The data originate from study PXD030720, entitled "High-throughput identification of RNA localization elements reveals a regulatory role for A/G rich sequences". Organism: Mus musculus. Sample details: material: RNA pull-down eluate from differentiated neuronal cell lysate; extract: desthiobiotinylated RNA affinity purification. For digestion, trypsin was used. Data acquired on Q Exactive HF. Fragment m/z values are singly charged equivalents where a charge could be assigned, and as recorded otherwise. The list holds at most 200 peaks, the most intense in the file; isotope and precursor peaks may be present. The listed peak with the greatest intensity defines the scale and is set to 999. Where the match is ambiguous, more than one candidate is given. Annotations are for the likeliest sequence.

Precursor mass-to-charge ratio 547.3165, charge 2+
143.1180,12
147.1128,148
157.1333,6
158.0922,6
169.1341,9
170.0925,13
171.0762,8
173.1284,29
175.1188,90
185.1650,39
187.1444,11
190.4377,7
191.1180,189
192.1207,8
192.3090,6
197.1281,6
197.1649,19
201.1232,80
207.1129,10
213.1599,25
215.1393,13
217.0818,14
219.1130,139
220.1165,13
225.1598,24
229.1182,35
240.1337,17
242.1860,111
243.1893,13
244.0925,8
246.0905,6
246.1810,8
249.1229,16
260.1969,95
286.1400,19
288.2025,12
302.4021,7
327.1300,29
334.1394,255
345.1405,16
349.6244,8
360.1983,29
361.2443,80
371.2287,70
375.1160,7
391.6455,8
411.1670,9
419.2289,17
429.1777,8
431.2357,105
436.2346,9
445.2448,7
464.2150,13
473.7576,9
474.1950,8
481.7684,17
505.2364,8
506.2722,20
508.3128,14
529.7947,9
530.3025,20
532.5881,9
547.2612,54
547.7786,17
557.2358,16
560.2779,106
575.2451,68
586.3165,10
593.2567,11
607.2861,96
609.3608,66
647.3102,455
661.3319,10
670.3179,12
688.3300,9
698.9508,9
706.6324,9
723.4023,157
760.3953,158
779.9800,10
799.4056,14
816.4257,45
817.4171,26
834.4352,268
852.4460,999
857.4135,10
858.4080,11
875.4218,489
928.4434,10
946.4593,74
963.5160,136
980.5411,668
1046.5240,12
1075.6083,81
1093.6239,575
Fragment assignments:
147.11  y1
260.20  y2
361.24  y3
508.31  y4
609.36  y5
723.40  y6
852.45  y7
980.54  y8
242.19  b2
371.23  b3
586.32  b5
834.44  b7
963.52  y8-NH3
481.77  y8-H2O^2+
225.16  b2-NH3
816.43  b7-H2O
1093.62  parent
187.14  internal-TI-CO
197.13  internal-TI-H2O
215.14  internal-TI
244.09  internal-EN
249.12  internal-TF
327.13  internal-ENT-H2O
345.14  internal-ENT
464.22  internal-NTFT
243.19  b2 iso1
Assignment: LKENTFTIK [0.99]
Modified residues: none | Neutral mass: 1092.618 Da